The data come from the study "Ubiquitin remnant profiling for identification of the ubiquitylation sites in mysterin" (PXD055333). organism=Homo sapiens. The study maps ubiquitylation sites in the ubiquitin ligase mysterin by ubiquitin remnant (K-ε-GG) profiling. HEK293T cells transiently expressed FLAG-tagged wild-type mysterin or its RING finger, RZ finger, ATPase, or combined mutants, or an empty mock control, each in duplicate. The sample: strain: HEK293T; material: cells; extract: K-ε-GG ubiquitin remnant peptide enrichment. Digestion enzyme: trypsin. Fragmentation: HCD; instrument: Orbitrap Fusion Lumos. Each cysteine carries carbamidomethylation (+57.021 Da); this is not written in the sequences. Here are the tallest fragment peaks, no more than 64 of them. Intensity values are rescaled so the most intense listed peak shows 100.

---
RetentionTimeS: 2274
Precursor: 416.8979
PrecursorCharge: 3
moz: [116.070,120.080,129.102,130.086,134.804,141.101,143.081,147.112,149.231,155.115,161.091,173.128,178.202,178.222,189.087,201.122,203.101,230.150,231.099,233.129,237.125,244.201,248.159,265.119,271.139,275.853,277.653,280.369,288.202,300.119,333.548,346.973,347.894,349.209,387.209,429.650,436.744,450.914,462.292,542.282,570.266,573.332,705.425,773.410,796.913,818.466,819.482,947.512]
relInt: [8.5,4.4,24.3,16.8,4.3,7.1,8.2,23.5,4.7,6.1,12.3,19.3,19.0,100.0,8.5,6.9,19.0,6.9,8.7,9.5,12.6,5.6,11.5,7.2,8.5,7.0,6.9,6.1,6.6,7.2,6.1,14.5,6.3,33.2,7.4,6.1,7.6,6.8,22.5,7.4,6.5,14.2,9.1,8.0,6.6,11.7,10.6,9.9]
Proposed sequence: LSTENK(+114.04)ITTK
Chance of being right: 0.99
PTMs: a diglycine remnant of ubiquitin on K6; Chemical formula: C52H93N15O20; Bond coverage: 7 of 9; Taxon: Homo sapiens; Stretches of unproven order: L1-S2, N5-K6
Assigned peaks: {"349.209": "y3", "129.102": "y1-H2O", "147.112": "y1", "462.292": "y4", "173.128": "a2", "130.086": "y1-NH3", "818.466": "y6", "248.159": "y2", "947.512": "y7", "116.070": "y2-NH3++", "201.122": "b2", "230.150": "y2-H2O"}